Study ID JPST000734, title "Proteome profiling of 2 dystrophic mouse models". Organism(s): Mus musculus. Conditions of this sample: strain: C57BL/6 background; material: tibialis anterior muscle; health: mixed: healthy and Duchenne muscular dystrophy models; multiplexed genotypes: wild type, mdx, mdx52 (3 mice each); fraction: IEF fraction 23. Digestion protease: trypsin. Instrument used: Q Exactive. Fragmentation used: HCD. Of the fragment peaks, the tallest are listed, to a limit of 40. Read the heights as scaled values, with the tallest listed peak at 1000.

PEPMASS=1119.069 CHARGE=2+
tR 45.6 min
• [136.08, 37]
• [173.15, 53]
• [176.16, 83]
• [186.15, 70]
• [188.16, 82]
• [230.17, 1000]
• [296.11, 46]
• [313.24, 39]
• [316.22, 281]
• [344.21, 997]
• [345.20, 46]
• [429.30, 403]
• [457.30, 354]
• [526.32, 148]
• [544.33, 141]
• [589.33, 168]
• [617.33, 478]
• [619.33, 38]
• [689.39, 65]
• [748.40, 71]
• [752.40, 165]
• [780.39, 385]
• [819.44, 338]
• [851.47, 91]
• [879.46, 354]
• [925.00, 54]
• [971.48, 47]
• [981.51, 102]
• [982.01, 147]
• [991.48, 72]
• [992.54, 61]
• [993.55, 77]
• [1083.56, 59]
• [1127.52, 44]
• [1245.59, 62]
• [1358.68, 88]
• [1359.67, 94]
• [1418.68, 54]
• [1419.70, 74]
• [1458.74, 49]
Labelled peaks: 748.40: y_4; 819.44: y_5; 1245.59: y_9; 1358.68: y_10; 344.21: b_1; 457.30: b_2; 617.33: b_3; 780.39: b_4; 879.46: b_5; 992.54: b_6; 1418.68: b_10; 981.51: b_13++; 1127.52: y_8-NH3; 316.22: a_1; 429.30: a_2; 589.33: a_3; 752.40: a_4; 851.47: a_5; 544.33: internal DAK(tmt); 136.08: immonium Y; 230.17: intact tag; 982.01: b_13++ 13C; 993.55: b_6 13C; 1359.67: y_10 13C
Match: (tmt)-NIC(cam)YVITH(ox)GDAK(tmt)DQE
Confidence: more likely than not